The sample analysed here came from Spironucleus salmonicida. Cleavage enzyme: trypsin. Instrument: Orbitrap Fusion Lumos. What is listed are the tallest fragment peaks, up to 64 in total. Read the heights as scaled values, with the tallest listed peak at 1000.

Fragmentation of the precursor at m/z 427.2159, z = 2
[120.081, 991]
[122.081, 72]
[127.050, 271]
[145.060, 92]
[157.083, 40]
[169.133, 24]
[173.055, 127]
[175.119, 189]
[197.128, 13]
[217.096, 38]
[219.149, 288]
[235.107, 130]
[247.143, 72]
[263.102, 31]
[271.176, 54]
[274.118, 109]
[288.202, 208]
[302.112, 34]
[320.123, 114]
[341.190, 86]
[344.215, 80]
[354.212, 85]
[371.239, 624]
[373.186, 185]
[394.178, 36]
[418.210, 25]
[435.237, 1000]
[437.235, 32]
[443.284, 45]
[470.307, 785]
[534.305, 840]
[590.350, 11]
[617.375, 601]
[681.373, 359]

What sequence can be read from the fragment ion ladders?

A neutral mass of 852.417 Da follows from the precursor at m/z 427.2159 with charge 2+.

y ions read from the C-terminal end; the starting point is water plus a proton (19.018):
y1 175.119: +156.101 = R
y2 288.202: +113.083 = L/I
y3 435.237: +147.035 = M(+15.99)
y4 534.305: +99.068 = V
y5 681.373: +147.068 = F
End of the y ladder to MH+: 172.05 = perhaps D + G (order unknown)

b ions, from the N-terminus, starting at a proton (1.007):
b2 173.055: +172.048 = perhaps D + G (order unknown)
b3 320.123: +147.068 = F

Sequence with mass gaps: <172.048>FVM[+15.9949]LR. I and L are not distinguished.

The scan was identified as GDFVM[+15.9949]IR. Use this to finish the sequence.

172.048 Da is GD, whose residues add up to 172.048.
Peptide mass: 852.416 Da (calculated).

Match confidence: 99%
Assigned peaks:
Imm-F	120.08
a(2)	145.06
b(2)	173.06
y(1)	175.12
internal FV-CO	219.15
internal DF-CO	235.11
internal FV	247.14
internal DF	263.10
y(2)-NH3	271.18
y(2)	288.20
b(3)-H2O	302.11
b(3)	320.12
y(5)(2+)	341.19
y(3)-CH4SO	371.24
internal FVM[+15.9949]	394.18
precursor-H2O(2+)	418.21
y(3)	435.24
y(4)-CH4SO	470.31
y(4)	534.31
y(5)-CH4SO	617.38
y(5)	681.37